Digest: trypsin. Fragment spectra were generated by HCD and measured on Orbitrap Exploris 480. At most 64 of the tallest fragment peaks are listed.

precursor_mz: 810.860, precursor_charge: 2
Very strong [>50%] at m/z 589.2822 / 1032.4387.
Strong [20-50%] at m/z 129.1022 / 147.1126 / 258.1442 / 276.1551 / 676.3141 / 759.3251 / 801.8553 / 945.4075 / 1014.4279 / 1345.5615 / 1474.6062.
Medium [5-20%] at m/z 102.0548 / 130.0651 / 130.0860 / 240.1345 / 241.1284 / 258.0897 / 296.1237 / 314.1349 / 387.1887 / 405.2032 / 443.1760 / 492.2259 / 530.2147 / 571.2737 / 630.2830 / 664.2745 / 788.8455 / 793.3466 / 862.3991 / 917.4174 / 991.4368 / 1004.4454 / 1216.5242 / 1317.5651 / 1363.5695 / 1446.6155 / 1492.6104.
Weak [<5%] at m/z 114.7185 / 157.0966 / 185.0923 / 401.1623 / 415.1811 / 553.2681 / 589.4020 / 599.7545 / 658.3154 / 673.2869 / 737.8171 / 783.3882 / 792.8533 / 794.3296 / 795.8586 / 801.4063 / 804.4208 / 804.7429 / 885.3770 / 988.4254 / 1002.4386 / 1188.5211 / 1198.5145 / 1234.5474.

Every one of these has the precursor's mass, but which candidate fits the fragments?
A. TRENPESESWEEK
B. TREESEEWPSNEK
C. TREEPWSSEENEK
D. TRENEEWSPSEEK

D: TRENEEWSPSEEK. b and y ions matched to peaks: 9 for A, 7 for B, 7 for C and 16 for D.

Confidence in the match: 0.99
Peak labels:
1032.4387 b8
589.2822 y5
1345.5615 b11
801.8553 precursor-H2O^2
945.4075 b7
276.1551 y2
759.3251 b6
676.3141 y6
1474.6062 b12
147.1126 y1
258.1442 y2-H2O
1014.4279 b8-H2O
129.1022 y1-H2O
1004.4454 a8
443.1760 int(PSEE)
1216.5242 b10
862.3991 y7
571.2737 y5-H2O
387.1887 y3-H2O
630.2830 b5
130.0860 y1-NH3
1317.5651 a11
991.4368 y8
1446.6155 a12
296.1237 int(PSE-H2O)
241.1284 b2-NH3
102.0548 E immonium
664.2745 b11-H2O^2
1363.5695 y11
492.2259 y4
314.1349 int(PSE)
1188.5211 a10
185.0923 int(SP)
673.2869 b11^2
157.0966 int(SP-CO)
1198.5145 b10-H2O
599.7545 b10-H2O^2